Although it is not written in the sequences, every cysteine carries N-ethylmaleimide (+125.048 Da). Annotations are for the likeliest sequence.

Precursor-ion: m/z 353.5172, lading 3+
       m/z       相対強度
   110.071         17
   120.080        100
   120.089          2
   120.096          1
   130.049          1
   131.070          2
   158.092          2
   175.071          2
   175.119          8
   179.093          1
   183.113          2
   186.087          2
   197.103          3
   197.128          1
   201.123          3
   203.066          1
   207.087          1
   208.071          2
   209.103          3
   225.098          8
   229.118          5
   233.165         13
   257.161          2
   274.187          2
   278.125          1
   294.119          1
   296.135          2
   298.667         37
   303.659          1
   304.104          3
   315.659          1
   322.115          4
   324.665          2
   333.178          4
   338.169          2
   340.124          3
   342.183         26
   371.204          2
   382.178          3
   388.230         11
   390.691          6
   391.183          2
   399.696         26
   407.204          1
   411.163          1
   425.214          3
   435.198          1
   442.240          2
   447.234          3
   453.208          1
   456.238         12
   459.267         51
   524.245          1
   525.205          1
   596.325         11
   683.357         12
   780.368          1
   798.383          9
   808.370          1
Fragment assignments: 175.119 [y1]; 274.187 [y2]; 388.230 [y3]; 459.267 [y4]; 596.325 [y5]; 298.667 [y5++]; 683.357 [y6]; 342.183 [y6++]; 798.383 [y7]; 399.696 [y7++]; 456.238 [y8++]; 158.092 [y1-NH3]; 257.161 [y2-NH3]; 371.204 [y3-NH3]; 442.240 [y4-NH3]; 333.178 [y6-H2O++]; 780.368 [y7-H2O]; 390.691 [y7-H2O++]; 391.183 [y7-NH3++]; 447.234 [y8-H2O++]; 233.165 [a2]; 175.071 [DS-CO internal]; 186.087 [AN internal]; 197.103 [SH-CO internal]; 201.123 [LD-CO internal]; 203.066 [DS internal]; 207.087 [SH-H2O internal]; 209.103 [HA internal]; 225.098 [SH internal]; 229.118 [LD internal]; 278.125 [SHA-H2O internal]; 296.135 [SHA internal]; 322.115 [DSH-H2O internal]; 340.124 [DSH internal]; 411.163 [DSHA internal]; 453.208 [LDSH internal]; 110.071 [imm. H]; 120.080 [imm. F]
Candidate peptides:
#1 FLDSHANVR: 99%
Mods: none; Monoisotopic mass: 1057.5305 Da; Matched intensity: 92%; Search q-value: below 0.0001; Observed mass: 1057.530 Da; Specificity: one end was not made by the enzyme

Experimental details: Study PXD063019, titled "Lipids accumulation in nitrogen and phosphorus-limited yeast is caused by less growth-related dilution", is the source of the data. Organisms in this study: Yarrowia lipolytica and Rhodotorula toruloides. Proteolysis: trypsin. These are HCD spectra.